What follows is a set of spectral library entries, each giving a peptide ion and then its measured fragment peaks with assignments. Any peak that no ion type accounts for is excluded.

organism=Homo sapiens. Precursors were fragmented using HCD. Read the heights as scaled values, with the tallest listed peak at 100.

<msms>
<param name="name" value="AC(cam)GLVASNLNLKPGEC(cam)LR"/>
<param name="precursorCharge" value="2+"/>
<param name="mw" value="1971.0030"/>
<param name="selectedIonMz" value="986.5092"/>
<mz>204.077 270.180 289.096 331.143 341.217 374.185 402.179 430.212 448.231 473.249 501.247 544.289 572.286 634.296 700.863 714.318 731.348 736.386 785.919 859.443 870.976 886.443 972.526 977.995 1000.494 1069.550 1086.568 1113.566 1199.650 1313.696 1383.699 1400.732 1454.737 1471.766 1570.833</mz>
<relInt>2 4 31 8 4 16 18 4 8 7 10 3 5 3 4 3 100 7 7 21 5 6 10 10 2 4 16 6 9 10 4 21 6 30 11</relInt>
<label>"a2" "internal GLV" "b3" "internal C(cam)GL" "internal LNL" "a4" "b4" "internal C(cam)GLV" "y3" "a5" "b5" "a6" "b6" "y5" "y12^2+" "y6-NH3" "y6" "y13^2+" "y14^2+" "y7" "y16^2+" "b9" "y8" "p-NH3^2+" "b10" "y9-NH3" "y9" "b11" "y10" "y11" "y12-NH3" "y12" "y13-NH3" "y13" "y14"</label>
</msms>
Match probability: 99%

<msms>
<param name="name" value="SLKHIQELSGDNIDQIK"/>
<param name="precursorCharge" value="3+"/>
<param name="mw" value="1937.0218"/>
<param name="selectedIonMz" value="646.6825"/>
<mz>129.102 130.087 147.113 173.129 201.123 229.118 242.150 244.092 251.151 258.108 260.197 345.700 354.214 370.244 371.230 388.254 409.729 410.223 418.734 448.267 466.276 466.768 475.277 495.249 503.282 508.253 510.285 518.794 519.299 551.369 579.364 604.819 616.367 640.677 641.011 653.330 661.836 690.396 707.426 730.410 819.436 836.462 845.433 869.460 902.457 949.552 972.459 989.490 1102.571 1231.615</mz>
<relInt>24 11 19 59 19 6 5 6 7 7 10 7 15 8 10 17 7 10 31 20 15 8 27 5 40 6 5 8 8 5 17 8 22 6 10 5 7 8 11 30 12 28 18 10 59 10 7 100 16 8</relInt>
<label>"y1-H2O" "y1-NH3" "y1" "a2" "b2" "internal ID" "internal IQ" "internal DQ" "internal HI" "internal QE" "y2" "b6-NH3^2+" "b6^2+" "y3-H2O" "y3-NH3" "y3" "b7-H2O^2+" "b7-NH3^2+" "b7^2+" "b4-H2O" "b4" "b8-NH3^2+" "b8^2+" "y9^2+" "y4" "internal HIQE" "b9-NH3^2+" "b9^2+" "b9^2+ isotope" "a5" "b5" "b11^2+" "y5" "p-H2O^3+" "p-NH3^3+" "b12-NH3^2+" "b12^2+" "b6-NH3" "b6" "y6" "b7-NH3" "b7" "y7" "y15^2+" "y8" "b8" "y9-NH3" "y9" "y10" "y11"</label>
</msms>
Match probability: 99%